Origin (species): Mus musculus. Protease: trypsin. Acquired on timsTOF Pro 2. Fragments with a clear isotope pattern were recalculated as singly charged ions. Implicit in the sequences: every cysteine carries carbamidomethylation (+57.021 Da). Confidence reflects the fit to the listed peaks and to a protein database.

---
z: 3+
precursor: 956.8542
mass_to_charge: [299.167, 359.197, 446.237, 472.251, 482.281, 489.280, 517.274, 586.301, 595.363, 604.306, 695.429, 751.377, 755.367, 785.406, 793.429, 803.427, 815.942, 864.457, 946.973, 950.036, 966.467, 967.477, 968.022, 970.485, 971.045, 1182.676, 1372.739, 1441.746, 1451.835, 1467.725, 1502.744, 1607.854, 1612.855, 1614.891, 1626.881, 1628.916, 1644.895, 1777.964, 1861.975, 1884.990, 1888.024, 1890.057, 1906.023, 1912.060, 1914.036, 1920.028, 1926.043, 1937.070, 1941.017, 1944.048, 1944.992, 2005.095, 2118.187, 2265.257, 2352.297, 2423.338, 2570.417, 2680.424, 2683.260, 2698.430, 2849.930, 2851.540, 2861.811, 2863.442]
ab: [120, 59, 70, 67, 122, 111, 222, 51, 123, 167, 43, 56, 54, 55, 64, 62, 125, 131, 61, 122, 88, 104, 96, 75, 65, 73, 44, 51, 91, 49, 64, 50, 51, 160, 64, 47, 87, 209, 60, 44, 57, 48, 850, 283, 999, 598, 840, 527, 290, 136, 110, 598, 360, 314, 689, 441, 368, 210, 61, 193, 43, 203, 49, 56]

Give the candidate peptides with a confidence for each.
GLQFASFIVQYYGLVM(+15.99)DLLVLGLHR
How sure: 0.99
Close rivals: none close

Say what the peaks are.
299.167 b3
446.237 b4
482.281 y4
489.280 a5
517.274 b5
586.301 b6-H2O
595.363 y5
604.306 b6
751.377 b7
864.457 b8
1182.676 y10
1451.835 y13
1614.891 y14
1777.964 y15
1888.024 y16-H2O
1906.023 y16
2005.095 y17
2118.187 y18
2265.257 y19
2352.297 y20
2423.338 y21
2570.417 y22
2680.424 y23-H2O
2698.430 y23

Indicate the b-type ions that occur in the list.
b3, b4, b5, b6, b7 and b8.